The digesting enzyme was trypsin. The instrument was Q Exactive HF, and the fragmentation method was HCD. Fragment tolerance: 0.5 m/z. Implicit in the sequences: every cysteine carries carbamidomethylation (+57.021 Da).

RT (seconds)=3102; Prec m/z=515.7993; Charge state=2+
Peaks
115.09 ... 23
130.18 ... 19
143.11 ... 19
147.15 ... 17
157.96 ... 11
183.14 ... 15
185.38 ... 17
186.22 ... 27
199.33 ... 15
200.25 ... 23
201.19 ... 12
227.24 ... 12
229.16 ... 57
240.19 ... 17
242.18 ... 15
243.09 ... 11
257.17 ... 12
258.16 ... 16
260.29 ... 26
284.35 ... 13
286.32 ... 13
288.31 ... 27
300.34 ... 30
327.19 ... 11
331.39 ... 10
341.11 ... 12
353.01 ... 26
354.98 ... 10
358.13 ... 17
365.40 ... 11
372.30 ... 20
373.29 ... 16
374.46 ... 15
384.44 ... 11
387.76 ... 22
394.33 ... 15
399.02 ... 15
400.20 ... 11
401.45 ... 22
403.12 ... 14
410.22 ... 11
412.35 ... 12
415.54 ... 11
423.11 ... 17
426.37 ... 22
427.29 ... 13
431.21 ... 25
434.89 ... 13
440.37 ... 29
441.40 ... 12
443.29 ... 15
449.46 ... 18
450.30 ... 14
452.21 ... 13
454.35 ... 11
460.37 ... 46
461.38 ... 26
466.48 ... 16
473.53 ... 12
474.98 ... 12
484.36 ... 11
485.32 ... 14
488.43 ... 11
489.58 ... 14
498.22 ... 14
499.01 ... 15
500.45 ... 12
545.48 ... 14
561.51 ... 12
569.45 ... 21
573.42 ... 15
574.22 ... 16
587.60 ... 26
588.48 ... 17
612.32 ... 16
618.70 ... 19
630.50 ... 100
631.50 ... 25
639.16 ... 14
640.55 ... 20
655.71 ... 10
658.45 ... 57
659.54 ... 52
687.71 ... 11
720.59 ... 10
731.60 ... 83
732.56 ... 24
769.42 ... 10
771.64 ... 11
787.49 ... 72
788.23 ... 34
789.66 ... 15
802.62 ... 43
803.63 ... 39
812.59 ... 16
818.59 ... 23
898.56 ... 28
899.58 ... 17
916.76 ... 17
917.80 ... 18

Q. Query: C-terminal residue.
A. Residue: lysine (K).

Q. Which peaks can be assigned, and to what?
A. 147.15 -> y1, 260.29 -> y2, 460.37 -> y4, 573.42 -> y5, 630.50 -> y6, 731.60 -> y7, 802.62 -> y8, 115.09 -> b1, 229.16 -> b2, 300.34 -> b3, 658.45 -> b7, 130.18 -> y1-17, 631.50 -> y6 M+1, 732.56 -> y7 M+1

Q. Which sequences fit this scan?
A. [Carbamyl]-ANATGISLIK
Chance of being right: 90%

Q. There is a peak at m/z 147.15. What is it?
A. Ion y1 is the peak at m/z 147.15: the last residue (K), charge 1+.

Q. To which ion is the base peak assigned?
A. Identity of m/z 630.50: y6 - the last 6 residues (GISLIK), charge 1+.